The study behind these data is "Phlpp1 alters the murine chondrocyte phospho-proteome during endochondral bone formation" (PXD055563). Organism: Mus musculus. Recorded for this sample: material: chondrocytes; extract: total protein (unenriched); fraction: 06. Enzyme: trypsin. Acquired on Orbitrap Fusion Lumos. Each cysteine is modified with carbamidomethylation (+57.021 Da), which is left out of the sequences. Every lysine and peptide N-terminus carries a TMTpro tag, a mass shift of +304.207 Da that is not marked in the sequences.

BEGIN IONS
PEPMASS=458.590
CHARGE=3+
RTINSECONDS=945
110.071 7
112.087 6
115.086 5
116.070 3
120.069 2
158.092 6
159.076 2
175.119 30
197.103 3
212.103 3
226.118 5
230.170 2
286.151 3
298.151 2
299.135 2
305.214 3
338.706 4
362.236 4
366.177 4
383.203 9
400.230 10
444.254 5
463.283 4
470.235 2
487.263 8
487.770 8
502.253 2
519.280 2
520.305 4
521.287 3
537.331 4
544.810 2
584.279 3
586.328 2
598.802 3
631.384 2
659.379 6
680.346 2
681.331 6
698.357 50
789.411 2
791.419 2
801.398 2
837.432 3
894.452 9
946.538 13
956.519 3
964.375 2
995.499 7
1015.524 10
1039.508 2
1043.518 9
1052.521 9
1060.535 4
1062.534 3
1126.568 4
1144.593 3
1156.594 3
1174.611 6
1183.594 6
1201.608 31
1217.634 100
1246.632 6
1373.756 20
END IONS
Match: GTGRPNSPQR
Posterior probability: 0.99
Mods: only the fixed ones | Elemental formula: C50[13C]7H97N19[15N]2O18 | Backbone bonds with an ion: 7 of 9 | Source protein: CD2 antigen cytoplasmic tail-binding protein 2 (Cd2bp2, Q9CWK3) | Protein's organism: Mus musculus | Observed mass: 1372.748 Da | Residues the ladder does not order: P5-N6, P8-Q9
Peak identities: 175.119 y1, 400.230 y3, 487.263 y4, 698.357 y6, 362.236 b1, 463.283 b2, 520.305 b3, 338.706 b4++, 444.254 b6++, 487.770 b7++, 158.092 y1-NH3, 286.151 y2-NH3, 383.203 y3-NH3, 470.235 y4-NH3, 584.279 y5-NH3, 680.346 y6-H2O, 681.331 y6-NH3, 837.432 y7-NH3, 894.452 y8-NH3, 995.499 y9-NH3, 659.379 b4-NH3, 956.519 b7-H2O, 1373.756 precursor, 299.135 internal PNS, 112.087 Imm-R-NH3, 305.214 whole tag